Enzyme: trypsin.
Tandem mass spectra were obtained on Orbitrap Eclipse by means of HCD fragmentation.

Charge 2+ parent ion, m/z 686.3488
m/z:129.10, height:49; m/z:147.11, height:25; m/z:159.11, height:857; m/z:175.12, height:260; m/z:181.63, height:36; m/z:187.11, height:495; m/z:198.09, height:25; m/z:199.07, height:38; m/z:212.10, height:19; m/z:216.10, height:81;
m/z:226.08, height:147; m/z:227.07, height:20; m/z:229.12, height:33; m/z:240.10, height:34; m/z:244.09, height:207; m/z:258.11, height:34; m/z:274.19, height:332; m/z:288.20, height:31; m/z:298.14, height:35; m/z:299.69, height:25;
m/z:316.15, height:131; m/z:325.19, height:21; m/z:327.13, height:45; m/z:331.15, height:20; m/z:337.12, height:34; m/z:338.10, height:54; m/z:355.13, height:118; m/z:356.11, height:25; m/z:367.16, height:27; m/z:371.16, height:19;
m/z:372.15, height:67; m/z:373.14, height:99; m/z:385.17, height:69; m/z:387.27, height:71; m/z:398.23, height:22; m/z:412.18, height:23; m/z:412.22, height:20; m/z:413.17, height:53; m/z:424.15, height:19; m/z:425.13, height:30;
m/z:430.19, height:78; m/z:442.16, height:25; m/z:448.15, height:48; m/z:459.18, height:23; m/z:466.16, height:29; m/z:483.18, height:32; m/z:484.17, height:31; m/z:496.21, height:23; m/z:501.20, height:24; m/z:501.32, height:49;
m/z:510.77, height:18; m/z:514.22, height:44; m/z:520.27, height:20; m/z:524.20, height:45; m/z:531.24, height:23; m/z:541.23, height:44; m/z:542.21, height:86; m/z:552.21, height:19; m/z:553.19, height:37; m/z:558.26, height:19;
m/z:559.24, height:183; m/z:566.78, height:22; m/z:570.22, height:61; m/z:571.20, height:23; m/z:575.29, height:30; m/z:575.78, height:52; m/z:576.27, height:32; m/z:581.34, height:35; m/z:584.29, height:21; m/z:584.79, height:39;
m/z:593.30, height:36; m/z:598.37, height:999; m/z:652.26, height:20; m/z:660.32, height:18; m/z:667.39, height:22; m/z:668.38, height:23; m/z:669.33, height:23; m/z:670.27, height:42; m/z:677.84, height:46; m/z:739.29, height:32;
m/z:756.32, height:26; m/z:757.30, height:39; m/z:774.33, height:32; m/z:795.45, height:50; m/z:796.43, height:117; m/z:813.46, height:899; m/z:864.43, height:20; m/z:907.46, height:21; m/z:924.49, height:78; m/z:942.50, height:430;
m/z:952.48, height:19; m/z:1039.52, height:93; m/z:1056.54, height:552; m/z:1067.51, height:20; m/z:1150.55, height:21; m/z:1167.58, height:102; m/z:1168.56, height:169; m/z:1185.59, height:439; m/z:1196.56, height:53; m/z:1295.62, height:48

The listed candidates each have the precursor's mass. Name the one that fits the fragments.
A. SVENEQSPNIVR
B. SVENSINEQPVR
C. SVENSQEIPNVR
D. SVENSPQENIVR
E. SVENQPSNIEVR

The answer is A, SVENEQSPNIVR. How many b and y ions match? 15 for A, 9 for B, 11 for C, 11 for D and 10 for E.

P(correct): 0.99
Fragment matches:
- 159.11: a2
- 175.12: y1
- 187.11: b2
- 198.09: int. QS-H2O
- 212.10: int. PN
- 216.10: int. QS
- 226.08: int. EN-H2O
- 229.12: int. VE
- 240.10: int. EQ-H2O
- 244.09: int. EN
- 258.11: int. EQ
- 274.19: y2
- 298.14: b3-H2O
- 316.15: b3
- 325.19: int. PNI
- 355.13: int. ENE-H2O
- 372.15: int. NEQ
- 373.14: int. ENE
- 387.27: y3
- 398.23: y7-H2O++
- 412.18: b4-H2O
- 412.22: int. SPNI
- 413.17: b4-NH3
- 430.19: b4
- 459.18: int. NEQS
- 501.20: int. ENEQ
- 501.32: y4
- 520.27: y9-NH3++
- 531.24: a5
- 541.23: b5-H2O
- 542.21: b5-NH3
- 559.24: b5
- 581.34: y5-NH3
- 584.29: y10-H2O++
- 584.79: y10-NH3++
- 593.30: y10++
- 598.37: y5
- 667.39: y6-H2O
- 668.38: y6-NH3
- 670.27: b6-NH3
- 677.84: parent-NH3++
- 756.32: b7-H2O
- 757.30: b7-NH3
- 774.33: b7
- 795.45: y7-H2O
- 796.43: y7-NH3
- 813.46: y7
- 924.49: y8-H2O
- 942.50: y8
- 1039.52: y9-NH3
- 1056.54: y9
- 1167.58: y10-H2O
- 1168.56: y10-NH3
- 1185.59: y10